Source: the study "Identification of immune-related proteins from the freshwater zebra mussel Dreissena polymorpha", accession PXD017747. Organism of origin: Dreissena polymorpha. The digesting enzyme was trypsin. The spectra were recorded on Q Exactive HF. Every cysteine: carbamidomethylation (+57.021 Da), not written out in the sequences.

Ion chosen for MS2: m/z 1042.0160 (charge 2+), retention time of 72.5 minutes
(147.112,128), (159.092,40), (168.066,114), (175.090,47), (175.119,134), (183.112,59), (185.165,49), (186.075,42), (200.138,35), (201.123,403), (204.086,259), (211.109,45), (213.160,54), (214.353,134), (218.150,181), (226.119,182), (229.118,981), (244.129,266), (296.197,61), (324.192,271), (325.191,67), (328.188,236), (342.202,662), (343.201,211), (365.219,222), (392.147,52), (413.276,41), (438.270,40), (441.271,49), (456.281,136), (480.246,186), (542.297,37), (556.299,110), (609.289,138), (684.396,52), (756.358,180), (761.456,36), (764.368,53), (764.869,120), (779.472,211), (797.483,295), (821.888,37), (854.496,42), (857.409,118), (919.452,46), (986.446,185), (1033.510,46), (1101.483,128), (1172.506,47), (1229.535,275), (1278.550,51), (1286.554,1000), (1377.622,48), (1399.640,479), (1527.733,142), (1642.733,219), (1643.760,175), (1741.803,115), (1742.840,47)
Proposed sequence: EVIVDKIGGADETFEDFAK (very strong, 99%)
Modified residues: none; Calculated monoisotopic mass: 2082.0157 Da; Explained intensity: 79%; Cleavages seen: 17 of 18; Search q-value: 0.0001; From protein: ADF-H domain-containing protein (DPMN_093834, A0A9D4R1D6); Measured neutral mass: 2082.017 Da; Residues whose order the peaks leave open: E1-V2
Fragment annotation: 147.112 = y1+, 185.165 = internal-VI-CO, 200.138 = y2-H2O+, 201.123 = a2+, 211.109 = b2-H2O+, 213.160 = internal-VI, 218.150 = y2+, 229.118 = b2+, 244.129 = internal-DK, 324.192 = b3-H2O+, 328.188 = internal-IVD, 342.202 = b3+, 343.201 = internal-VDK, 365.219 = y3+, 392.147 = internal-FED, 413.276 = a4+, 441.271 = b4+, 456.281 = internal-IVDK, 480.246 = y4+, 556.299 = b5+, 609.289 = y5+, 684.396 = b6+, 756.358 = y6+, 764.368 = y14++, 779.472 = b7-H2O+, 797.483 = b7+, 821.888 = y15++, 854.496 = b8+, 857.409 = y7+, 919.452 = y17-NH3++, 986.446 = y8+, 1033.510 = parent-NH3++, 1101.483 = y9+, 1172.506 = y10+, 1229.535 = y11+, 1286.554 = y12+, 1399.640 = y13+, 1527.733 = y14+